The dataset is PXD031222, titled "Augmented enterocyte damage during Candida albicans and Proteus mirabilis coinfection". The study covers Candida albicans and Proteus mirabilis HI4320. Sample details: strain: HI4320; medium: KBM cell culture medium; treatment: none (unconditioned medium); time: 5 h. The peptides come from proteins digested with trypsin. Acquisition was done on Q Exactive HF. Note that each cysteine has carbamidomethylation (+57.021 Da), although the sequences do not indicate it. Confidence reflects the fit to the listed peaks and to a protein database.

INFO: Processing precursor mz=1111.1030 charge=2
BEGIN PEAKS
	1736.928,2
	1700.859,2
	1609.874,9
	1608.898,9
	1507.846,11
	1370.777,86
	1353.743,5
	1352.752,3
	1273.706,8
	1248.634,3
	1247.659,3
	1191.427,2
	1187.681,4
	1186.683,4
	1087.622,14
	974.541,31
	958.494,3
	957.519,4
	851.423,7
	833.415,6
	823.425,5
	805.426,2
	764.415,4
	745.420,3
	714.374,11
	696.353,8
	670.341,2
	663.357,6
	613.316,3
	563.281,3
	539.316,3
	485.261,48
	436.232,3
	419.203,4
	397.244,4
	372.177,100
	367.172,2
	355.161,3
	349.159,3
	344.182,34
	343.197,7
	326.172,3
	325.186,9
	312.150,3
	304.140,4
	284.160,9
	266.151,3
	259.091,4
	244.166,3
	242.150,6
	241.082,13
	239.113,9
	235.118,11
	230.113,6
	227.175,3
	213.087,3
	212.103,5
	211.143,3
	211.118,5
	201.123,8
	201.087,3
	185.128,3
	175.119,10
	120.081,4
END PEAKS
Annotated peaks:
175.119,y1+
436.232,y3+
663.357,y6+
764.415,y7+
974.541,y9+
1087.622,y10+
1186.683,y11+
1273.706,y12+
1370.777,y13+
1507.846,y14+
1608.898,y15+
1736.928,y16+
259.091,b2+
372.177,b3+
485.261,b4+
613.316,b5+
714.374,b6+
851.423,b7+
1247.659,b11+
419.203,y3-NH3+
957.519,y9-NH3+
1352.752,y13-H2O+
1353.743,y13-NH3+
745.420,y14-H2O++
241.082,b2-H2O+
696.353,b6-H2O+
833.415,b7-H2O+
344.182,a3+
823.425,a7+
211.118,int(TH-CO)
211.143,int(LP)
212.103,int(QT-H2O)
227.175,int(IL)
230.113,int(QT)
235.118,int(HP)
239.113,int(TH)
242.150,int(LQ)
266.151,int(PSV-H2O)
284.160,int(PSV)
325.186,int(LQT-H2O)
343.197,int(LQT)
349.159,int(QTH-H2O)
367.172,int(QTH)
397.244,int(PSVL)
539.316,int(PLTGGI)
120.081,F immonium
1187.681,y11+ 13C
Rank 1: (ac)-TDILQTHPSVLPLTGGINFR
Estimated confidence: near certain
Other possibilities: none found
Calculated monoisotopic mass: 2220.1903 Da | Intensity explained: 90% | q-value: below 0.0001 | Source protein: Protein-tyrosine-phosphatase (PMI3533, B4EWC6) | Location: 2-21 | Taxon: Proteus mirabilis | Neutral mass: 2220.191 Da